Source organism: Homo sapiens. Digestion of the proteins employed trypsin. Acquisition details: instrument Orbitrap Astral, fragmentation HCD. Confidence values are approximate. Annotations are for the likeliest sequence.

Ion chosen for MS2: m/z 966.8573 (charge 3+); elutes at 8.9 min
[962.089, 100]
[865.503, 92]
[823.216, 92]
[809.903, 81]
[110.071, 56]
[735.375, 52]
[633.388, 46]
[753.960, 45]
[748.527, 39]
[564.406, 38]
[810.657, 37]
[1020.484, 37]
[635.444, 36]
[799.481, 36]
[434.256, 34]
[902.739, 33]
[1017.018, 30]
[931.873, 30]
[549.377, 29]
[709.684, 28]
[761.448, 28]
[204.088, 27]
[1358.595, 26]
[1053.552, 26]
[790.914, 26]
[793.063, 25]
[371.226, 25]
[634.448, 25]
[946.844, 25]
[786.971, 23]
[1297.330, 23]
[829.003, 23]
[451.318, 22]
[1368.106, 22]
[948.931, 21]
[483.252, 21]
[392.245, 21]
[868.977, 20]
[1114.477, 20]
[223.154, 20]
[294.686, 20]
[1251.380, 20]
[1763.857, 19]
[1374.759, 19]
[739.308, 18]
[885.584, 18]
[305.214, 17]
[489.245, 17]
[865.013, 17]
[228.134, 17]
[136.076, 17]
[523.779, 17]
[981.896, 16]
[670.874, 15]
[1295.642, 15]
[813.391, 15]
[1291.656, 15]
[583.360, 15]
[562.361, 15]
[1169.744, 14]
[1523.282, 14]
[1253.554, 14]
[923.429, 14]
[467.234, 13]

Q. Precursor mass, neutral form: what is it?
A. With 1.00728 as the proton mass, (m/z − 1.00728) × 3 = 2897.550 Da.

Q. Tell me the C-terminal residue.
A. Lysine, i.e. K.

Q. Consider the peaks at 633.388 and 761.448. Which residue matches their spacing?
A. Gap of 128.060 observed, consistent with residue mass 128.059 for glutamine (Q).

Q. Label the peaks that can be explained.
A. 110.071 = Imm-H, 136.076 = Imm-Y, 305.214 = whole tag, 392.245 = b1, 451.318 = y1, 564.406 = y2, 633.388 = b3, 635.444 = y3, 748.527 = y4, 761.448 = b4, 885.584 = y5, 1053.552 = b6, 1169.744 = y8

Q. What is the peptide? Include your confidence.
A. [TMTpro]-SQIQEYVDYNGGAGVQHIALK[TMTpro] - confident

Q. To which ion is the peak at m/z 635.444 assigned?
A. The peak at m/z 635.444 is assigned to y3, which represents the last 3 residues (ALK), charge 1+.